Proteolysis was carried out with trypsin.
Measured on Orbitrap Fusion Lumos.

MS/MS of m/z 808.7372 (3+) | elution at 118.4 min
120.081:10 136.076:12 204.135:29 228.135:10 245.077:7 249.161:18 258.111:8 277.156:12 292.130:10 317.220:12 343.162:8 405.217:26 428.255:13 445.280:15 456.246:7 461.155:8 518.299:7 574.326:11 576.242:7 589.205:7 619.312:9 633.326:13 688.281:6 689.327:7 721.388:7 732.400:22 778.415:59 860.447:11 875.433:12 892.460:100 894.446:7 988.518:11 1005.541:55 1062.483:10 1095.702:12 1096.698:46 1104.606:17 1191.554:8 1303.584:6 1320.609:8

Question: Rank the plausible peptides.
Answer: LYQIDVQSDEEVINGFEQIGK - 99%

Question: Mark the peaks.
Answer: 892.460: y8 | 778.415: y7 | 1005.541: y9 | 204.135: y2 | 405.217: b3 | 732.400: b6 | 249.161: a2 | 1104.606: y10 | 445.280: y4 | 428.255: y4-17 | 633.326: b5 | 875.433: y8-17 | 277.156: b2 | 317.220: y3 | 136.076: immonium Y | 988.518: y9-17 | 860.447: b7 | 574.326: y5 | 120.081: immonium F | 292.130: int(YQ) | 228.135: int(VQ) | 1320.609: b11 | 1191.554: b10 | 461.155: int(SDEE) | 258.111: int(EQ) | 343.162: int(DVQ) | 721.388: y6 | 518.299: b4 | 245.077: int(DE) | 456.246: int(QIDV) | 1303.584: b11-17

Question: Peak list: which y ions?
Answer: y2, y3, y4, y5, y6, y7, y8, y9 and y10.

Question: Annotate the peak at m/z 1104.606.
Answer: m/z 1104.606 is y10: the last 10 residues (VINGFEQIGK), charge 1+.

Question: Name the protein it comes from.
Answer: Enoyl-[acyl-carrier-protein] reductase [NADPH] (A0A0J9X1X7), residues 79 to 99 (other genes whose proteins hold it: 4).

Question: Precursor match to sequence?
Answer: +1.7 ppm, based on a calculated m/z of 808.7358.